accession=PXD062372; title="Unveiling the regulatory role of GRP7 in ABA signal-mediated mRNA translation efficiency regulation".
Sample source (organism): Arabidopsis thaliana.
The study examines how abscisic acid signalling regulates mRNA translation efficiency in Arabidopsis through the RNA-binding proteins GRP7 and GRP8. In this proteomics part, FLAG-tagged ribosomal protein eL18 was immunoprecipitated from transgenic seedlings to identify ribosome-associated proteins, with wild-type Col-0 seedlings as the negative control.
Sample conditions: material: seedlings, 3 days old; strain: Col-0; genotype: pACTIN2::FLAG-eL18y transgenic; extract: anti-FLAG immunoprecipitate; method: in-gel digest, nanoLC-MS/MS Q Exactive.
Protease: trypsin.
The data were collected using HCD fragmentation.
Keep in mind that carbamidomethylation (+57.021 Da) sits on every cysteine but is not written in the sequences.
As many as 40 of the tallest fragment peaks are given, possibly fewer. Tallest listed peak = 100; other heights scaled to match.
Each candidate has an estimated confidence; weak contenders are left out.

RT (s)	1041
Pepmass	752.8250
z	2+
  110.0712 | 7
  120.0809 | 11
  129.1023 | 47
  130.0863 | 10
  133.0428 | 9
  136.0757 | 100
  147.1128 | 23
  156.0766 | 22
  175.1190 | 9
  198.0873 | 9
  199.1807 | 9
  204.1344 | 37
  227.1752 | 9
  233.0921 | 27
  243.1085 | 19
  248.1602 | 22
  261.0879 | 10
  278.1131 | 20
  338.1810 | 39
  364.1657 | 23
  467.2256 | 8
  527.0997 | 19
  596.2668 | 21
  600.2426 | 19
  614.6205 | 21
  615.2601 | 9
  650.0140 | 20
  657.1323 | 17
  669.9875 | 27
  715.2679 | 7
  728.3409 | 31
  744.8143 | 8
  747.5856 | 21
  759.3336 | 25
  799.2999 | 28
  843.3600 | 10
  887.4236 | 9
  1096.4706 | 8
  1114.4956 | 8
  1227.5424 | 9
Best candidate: YNGNNVDLGTACGK + a sodium ion in place of a proton (+21.982 Da) (site open)
ID confidence: toss-up
Peak assignments: y_1-H2O = 129.10 | y_1-NH3 = 130.09 | imm(C(cam)) = 133.04 | imm(Y) = 136.08 | y_1 = 147.11 | y_2 = 204.13 | b_2-NH3 = 261.09 | b_2 = 278.11 | y_3 = 364.17 | b_7 = 799.30 | y_8 = 843.36 | y_12 = 1227.54